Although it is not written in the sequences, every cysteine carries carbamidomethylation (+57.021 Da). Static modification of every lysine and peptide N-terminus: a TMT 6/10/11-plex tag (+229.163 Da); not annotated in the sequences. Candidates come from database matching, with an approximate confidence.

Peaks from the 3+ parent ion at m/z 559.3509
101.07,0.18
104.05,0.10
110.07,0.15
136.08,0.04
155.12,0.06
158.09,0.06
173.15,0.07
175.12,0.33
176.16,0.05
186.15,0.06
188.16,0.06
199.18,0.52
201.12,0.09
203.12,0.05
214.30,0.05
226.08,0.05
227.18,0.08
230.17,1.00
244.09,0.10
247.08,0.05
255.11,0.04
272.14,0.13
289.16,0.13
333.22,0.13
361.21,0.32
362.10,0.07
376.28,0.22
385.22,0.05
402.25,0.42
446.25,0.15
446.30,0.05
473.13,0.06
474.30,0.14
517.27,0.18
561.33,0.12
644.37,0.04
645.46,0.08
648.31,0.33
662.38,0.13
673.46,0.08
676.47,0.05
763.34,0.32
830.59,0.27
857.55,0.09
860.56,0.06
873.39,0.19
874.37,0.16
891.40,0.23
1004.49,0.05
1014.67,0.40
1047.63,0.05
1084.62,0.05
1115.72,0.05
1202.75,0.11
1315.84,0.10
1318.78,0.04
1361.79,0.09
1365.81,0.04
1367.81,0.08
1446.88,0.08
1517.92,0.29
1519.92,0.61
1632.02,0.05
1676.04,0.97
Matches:
1. MISTPSPKK, confident
Chemical formula: C67[13C]12H137N14[15N]3O19S
Precursor mass error: -0.1 ppm
Cleavages seen: 6 of 8
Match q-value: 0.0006
Order not fixed by the main ion series: P5-S6, P7-K8
Ions assigned:
104.05 immonium M
230.17 intact tag
333.22 a1
361.21 b1
376.28 y1
446.30 a2
474.30 b2
561.33 b3
644.37 b4-H2O
662.38 b4
830.59 y3
1014.67 y5
1115.72 y6
1202.75 y7
1315.84 y8
1676.04 p

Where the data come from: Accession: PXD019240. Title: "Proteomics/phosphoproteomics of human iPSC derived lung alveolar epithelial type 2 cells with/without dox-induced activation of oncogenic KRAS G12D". The analysed material came from Homo sapiens. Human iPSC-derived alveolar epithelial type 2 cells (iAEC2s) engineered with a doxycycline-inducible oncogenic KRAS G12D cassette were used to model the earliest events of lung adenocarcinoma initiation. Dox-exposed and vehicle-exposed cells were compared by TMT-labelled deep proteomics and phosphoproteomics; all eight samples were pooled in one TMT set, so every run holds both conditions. Conditions of this sample: strain: iPSC line with NKX2-1 GFP and SFTPC tdTomato reporters; material: iPSC-derived alveolar epithelial type 2 cells; genotype: doxycycline-inducible KRAS G12D in AAVS1; extract: whole proteome; tmt mix: doxycycline vs vehicle. For digestion, trypsin was used. Spectra were acquired on Q Exactive HF-X. Note that fragments of known charge are reported as if singly charged.